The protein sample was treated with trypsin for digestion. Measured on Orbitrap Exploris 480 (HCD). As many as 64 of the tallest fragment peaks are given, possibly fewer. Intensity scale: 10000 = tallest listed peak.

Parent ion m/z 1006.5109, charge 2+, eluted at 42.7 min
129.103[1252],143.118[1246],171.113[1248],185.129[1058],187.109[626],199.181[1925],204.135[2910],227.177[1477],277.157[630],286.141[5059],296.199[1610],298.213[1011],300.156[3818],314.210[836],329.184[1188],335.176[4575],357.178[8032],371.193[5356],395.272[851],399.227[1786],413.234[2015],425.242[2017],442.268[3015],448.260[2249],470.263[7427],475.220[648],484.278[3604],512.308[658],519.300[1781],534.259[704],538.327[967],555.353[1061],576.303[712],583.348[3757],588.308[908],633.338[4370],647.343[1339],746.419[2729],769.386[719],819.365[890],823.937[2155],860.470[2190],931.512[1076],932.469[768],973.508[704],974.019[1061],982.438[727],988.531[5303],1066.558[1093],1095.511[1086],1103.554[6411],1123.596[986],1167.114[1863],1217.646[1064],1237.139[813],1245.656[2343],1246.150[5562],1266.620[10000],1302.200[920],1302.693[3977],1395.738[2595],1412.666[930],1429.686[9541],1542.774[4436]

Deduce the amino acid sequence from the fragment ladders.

In neutral form, the 2+ precursor at m/z 1006.5109 has a mass of 2011.007 Da.

The y series goes from the C-terminus, and its starting value is water plus a proton (19.018):
y2 204.135: +185.117 = a gap that could be G + K
y3 335.176: +131.041 = M
y4 448.260: +113.084 = L/I
y5 519.300: +71.040 = A
y6 633.338: +114.038 = N
y8 860.470: +227.132 = a gap that could be A + R, or L/I + N, or Q + V
y9 931.512: +71.042 = A
y10 988.531: +57.019 = G
y11 1103.554: +115.023 = D
y13 1429.686: +326.132 = maybe Y + Y
y14 1542.774: +113.088 = L/I
Gap from the last y ion to MH+: 469.24 = an unresolved gap

b series, read from the N-terminus, beginning at a proton (1.007):
b2 171.113: +170.106 = a gap that could be A + V, or G + L/I
b3 286.141: +115.028 = D
b4 357.178: +71.037 = A
b5 470.263: +113.085 = L/I
b6 583.348: +113.085 = L/I
b7 746.419: +163.071 = Y

Given the precursor mass, the b ion at 746.419 and the y ion at 1103.554 break bonds that are 163.05 apart: Y

These singly charged ions give only part of the sequence: [gap 170.106]DALLYYDGA[gap 227.132]NALM[gap 185.117]. Read L as L or I.

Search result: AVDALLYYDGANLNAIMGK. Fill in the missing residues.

AV accounts for the 170.106 gap (calc. 170.106).
NL accounts for the 227.132 gap (calc. 227.127).
GK accounts for the 185.117 gap (calc. 185.116).
Peptide mass: 2011.008 Da (calculated).

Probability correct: 90%
Peak annotations: 129.10 is y1-H2O; 143.12 is a2; 171.11 is b2; 185.13 is int. AL; 187.11 is y2-NH3; 199.18 is int. LL-CO; 204.14 is y2; 227.18 is int. LL; 277.16 is int. LY; 286.14 is b3; 298.21 is int. ALL; 300.16 is int. DAL; 329.18 is a4; 335.18 is y3; 357.18 is b4; 399.23 is int. VDAL; 442.27 is a5; 448.26 is y4; 470.26 is b5; 519.30 is y5; 555.35 is a6; 583.35 is b6; 633.34 is y6; 746.42 is b7; 860.47 is y8; 931.51 is y9; 988.53 is y10; 1103.55 is y11; 1412.67 is y13-NH3; 1429.69 is y13; 1542.77 is y14